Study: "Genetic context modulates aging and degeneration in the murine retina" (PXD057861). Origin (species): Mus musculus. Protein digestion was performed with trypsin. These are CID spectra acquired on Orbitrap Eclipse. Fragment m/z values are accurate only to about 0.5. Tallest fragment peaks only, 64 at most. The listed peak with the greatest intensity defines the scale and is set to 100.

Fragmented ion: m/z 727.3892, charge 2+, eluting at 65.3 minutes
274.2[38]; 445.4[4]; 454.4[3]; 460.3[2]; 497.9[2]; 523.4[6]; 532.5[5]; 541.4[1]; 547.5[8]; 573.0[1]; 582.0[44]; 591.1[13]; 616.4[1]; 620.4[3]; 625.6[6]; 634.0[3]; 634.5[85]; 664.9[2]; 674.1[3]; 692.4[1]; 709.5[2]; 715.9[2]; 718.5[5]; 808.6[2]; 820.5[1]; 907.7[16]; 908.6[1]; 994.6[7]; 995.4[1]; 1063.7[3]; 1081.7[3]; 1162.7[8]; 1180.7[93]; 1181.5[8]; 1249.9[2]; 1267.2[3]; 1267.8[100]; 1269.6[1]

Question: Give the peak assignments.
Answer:
- 274.2: y3
- 460.3: y5
- 547.5: y6
- 634.5: b3
- 808.6: b5
- 907.7: b6
- 994.6: b7
- 1081.7: b8
- 1180.7: b9
- 1267.8: b10
- 1063.7: b8-H2O
- 1162.7: b9-H2O
- 718.5: prec-H2O^2
- 908.6: b6 13C
- 1181.5: b9 13C

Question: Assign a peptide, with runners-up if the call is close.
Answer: (tmtpro)-TEVSSVSSVSPA
Est. probability: 99%

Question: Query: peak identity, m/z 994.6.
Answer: m/z 994.6 is labelled b7, which refers to the first 7 residues (TEVSSVS), charge 1+.